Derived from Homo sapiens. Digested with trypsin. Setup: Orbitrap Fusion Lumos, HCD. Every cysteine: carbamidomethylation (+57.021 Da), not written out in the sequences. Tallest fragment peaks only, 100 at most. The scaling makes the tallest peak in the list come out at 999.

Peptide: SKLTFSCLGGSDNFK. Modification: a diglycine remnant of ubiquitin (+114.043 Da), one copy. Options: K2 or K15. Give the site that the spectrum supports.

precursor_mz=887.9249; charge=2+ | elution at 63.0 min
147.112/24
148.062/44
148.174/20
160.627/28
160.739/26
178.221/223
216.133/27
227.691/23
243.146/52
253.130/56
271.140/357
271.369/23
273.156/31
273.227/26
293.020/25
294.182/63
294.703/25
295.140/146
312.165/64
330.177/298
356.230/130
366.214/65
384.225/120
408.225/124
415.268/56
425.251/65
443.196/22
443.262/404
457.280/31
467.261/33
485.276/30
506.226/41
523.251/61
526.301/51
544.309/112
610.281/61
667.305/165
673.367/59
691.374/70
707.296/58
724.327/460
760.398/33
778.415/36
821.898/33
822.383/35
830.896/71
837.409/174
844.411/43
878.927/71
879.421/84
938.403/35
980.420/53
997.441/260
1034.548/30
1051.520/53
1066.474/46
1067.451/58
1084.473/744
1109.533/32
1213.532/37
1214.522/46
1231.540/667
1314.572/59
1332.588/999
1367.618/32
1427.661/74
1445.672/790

Ion(s) y10 at 1084.473, y12 at 1332.588 and y13 at 1445.672: match for K2, no match for K15. Site: K2. Peptide: SK[+114.0429]LTFSCLGGSDNFK.

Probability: 0.99
Matched peaks: {"y1": 147.11, "y2": 294.18, "b2-H2O": 312.17, "b2": 330.18, "K[+114.0429]L internal": 356.23, "y3": 408.23, "a3": 415.27, "b3-H2O": 425.25, "b3": 443.26, "K[+114.0429]LT internal": 457.28, "y4-NH3": 506.23, "y4": 523.25, "b4-H2O": 526.30, "b4": 544.31, "y5": 610.28, "y6": 667.31, "b5-H2O": 673.37, "b5": 691.37, "y7-NH3": 707.30, "y7": 724.33, "b6-H2O": 760.40, "b6": 778.42, "y8": 837.41, "y14 2+": 844.41, "precursor-H2O 2+": 878.93, "y9-NH3": 980.42, "y9": 997.44, "b8": 1051.52, "y10-NH3": 1067.45, "y10": 1084.47, "y11-H2O": 1213.53, "y11-NH3": 1214.52, "y11": 1231.54, "y12-H2O": 1314.57, "y12": 1332.59, "b12": 1367.62, "y13-H2O": 1427.66, "y13": 1445.67}